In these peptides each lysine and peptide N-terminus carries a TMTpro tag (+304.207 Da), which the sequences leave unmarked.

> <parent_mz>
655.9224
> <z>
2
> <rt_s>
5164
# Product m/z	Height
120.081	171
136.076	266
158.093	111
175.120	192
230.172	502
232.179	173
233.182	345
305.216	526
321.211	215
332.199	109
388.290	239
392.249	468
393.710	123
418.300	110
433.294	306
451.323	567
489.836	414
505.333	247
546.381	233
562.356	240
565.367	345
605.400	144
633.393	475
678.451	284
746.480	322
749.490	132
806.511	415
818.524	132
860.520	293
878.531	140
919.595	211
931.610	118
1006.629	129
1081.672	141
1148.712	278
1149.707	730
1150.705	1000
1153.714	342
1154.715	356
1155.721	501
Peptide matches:
- SIGALNK 99%
Mods: only the fixed ones
Formula: C46[13C]14H105N11[15N]4O16
Calculated mass: 1309.8215 Da
Precursor mass error: +6.7 ppm
Bond coverage: 6 of 6
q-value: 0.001
Order taken from the database: none
Peaks accounted for: 305.216 tag ion; 392.249 b1; 451.323 y1; 505.333 b2; 562.356 b3; 565.367 y2; 605.400 a4; 633.393 b4; 678.451 y3; 746.480 b5; 749.490 y4; 806.511 y5; 860.520 b6; 919.595 y6

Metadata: Taxonomy: Mus musculus. Conditions of this sample: run type: fraction series; material: hippocampus; fraction: 12. Digestion enzyme: trypsin. MS instrument: Orbitrap Exploris 480 | fragmentation: HCD.